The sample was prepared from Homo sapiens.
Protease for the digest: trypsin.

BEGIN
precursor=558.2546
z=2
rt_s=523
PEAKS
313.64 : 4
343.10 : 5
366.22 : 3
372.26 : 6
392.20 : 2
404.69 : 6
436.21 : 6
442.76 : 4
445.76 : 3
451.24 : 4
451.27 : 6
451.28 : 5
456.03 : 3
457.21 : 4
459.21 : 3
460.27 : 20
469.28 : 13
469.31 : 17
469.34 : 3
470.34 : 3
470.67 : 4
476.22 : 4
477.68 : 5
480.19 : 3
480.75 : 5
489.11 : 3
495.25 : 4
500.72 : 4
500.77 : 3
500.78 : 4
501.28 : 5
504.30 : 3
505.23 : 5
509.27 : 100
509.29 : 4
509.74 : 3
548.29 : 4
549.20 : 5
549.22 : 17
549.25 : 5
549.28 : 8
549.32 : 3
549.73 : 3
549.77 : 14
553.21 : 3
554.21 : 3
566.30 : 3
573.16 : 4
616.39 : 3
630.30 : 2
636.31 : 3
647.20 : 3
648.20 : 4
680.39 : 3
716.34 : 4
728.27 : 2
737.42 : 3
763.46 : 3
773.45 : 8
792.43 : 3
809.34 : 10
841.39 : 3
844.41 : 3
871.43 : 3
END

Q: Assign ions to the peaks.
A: [(509.27, "precursor-H3PO4++"), (549.22, "b5-H3PO4"), (469.31, "y4"), (436.21, "b8-H3PO4++"), (372.26, "y3"), (549.25, "precursor-H2O++"), (480.75, "y8-H3PO4++"), (636.31, "y5"), (480.19, "b4"), (647.20, "b5"), (549.73, "precursor-NH3++"), (792.43, "y6"), (871.43, "b8-H3PO4")]

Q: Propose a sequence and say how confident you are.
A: GVS(ph)RS(ph)PPKK
Confidence in the match: confident, 99%

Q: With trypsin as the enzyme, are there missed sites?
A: 2, namely after R4 and K8.

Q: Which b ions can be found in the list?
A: b4 and b5.

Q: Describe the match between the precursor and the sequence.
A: Error in ppm: +0.8 (calculated m/z 558.2541).

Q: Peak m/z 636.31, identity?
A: m/z 636.31 is due to y5, that is, the last 5 residues (SPPKK), charge 1+.